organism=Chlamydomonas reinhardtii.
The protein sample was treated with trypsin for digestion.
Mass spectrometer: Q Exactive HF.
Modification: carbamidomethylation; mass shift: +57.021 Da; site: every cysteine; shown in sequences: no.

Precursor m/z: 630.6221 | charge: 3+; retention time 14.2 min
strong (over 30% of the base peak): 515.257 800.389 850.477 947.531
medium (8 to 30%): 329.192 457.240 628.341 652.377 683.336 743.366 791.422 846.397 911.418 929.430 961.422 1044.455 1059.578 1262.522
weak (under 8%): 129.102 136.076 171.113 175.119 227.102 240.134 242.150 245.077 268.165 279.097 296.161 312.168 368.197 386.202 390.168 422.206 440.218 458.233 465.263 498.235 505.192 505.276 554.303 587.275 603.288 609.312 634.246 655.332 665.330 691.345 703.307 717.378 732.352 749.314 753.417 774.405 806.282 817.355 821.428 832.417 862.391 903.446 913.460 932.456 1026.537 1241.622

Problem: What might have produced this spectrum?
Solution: KQEAPEYDEGDLGEGPR
Reliability: very high, 99%

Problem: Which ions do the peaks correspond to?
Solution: Imm-Y at 136.076; internal LG at 171.113; y1 at 175.119; internal PE at 227.102; b2-NH3 at 240.134; internal DE at 245.077; internal YD at 279.097; y3-NH3 at 312.168; y3 at 329.192; b3-H2O at 368.197; b3 at 386.202; internal PEY at 390.168; b4-NH3 at 440.218; b4 at 457.240; y4 at 458.233; y5-NH3 at 498.235; internal PEYD at 505.192; y5 at 515.257; y6 at 628.341; b6-H2O at 665.330; b6 at 683.336; y7 at 743.366; y8 at 800.389; y15 2+ at 817.355; b7 at 846.397; y9-H2O at 911.418; y9 at 929.430; b8 at 961.422; y10 at 1044.455; b11 at 1262.522

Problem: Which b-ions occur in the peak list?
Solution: b3, b4, b6, b7, b8 and b11.

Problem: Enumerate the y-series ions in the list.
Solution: y1, y3, y4, y5, y6, y7, y8, y9, y10 and y15.

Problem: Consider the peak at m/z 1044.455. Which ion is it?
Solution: The peak at m/z 1044.455 belongs to y10, i.e. the last 10 residues (DEGDLGEGPR), charge 1+.